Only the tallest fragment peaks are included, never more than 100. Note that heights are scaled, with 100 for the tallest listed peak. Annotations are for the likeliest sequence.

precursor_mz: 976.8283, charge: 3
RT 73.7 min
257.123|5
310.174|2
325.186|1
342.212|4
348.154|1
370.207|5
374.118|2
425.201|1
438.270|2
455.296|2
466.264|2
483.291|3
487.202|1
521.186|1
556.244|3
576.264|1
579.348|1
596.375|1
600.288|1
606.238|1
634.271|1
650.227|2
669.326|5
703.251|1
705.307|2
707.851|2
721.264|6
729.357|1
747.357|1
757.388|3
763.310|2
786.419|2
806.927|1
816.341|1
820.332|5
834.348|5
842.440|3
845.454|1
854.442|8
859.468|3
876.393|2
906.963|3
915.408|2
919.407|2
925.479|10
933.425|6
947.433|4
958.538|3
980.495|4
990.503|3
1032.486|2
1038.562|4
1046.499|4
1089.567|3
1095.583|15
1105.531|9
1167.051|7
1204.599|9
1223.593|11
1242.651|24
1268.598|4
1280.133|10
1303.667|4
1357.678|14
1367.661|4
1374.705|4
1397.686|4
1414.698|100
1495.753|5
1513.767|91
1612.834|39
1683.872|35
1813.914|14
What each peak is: y(2) +YK at 310.174, y(3) +D at 425.201, y(4) +M at 556.244, y(5) +L at 669.326, y(6) +K[Carbamidomethyl] at 854.442, y(7) +A at 925.479, y(8) +L at 1038.562, y(9) +G at 1095.583, y(10) +F at 1242.651, y(11) +D at 1357.678, y(12) +G at 1414.698, y(12)^2 at 707.851, y(13) +V at 1513.767, y(13)^2 at 757.388, y(14) +V at 1612.834, y(14)^2 at 806.927, y(15) +A at 1683.872, y(15)^2 at 842.440, y(16)^2 +E at 906.963, y(17)^2 +F at 980.495, y(20)^2 +DEE at 1167.051, y(21)^2 +L at 1223.593, y(22)^2 +L at 1280.133, b(3) +AAN at 257.123, b(4) +I at 370.207, b(5) +L at 483.291, b(6) +L at 596.375, y(13)-H2O at 1495.753, b(5)-NH3 at 466.264, b(6)-NH3 at 579.348, b(13)-H2O at 1397.686, a(4) at 342.212, a(5) at 455.296, internal-FEA at 348.154, internal-DEE at 374.118, internal-LDEE at 487.202, internal-DEEF at 521.186
ID: AANILLDEEFEAVVGDFGLAK[Carbamidomethyl]LMDYK 0.90
Formula: C133H206N30O42S; Calculated mass: 2927.4627 Da; Error: +0.1 ppm; Intensity explained: 78%

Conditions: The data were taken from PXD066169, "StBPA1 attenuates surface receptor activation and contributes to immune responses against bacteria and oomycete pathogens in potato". organism=Solanum tuberosum. Sample conditions: material: recombinant protein (GST-StBPA) in vitro kinase reaction; treatment: MBP-StBAK1 kinase domain. The protease used was trypsin. Instrument for these spectra: Q Exactive.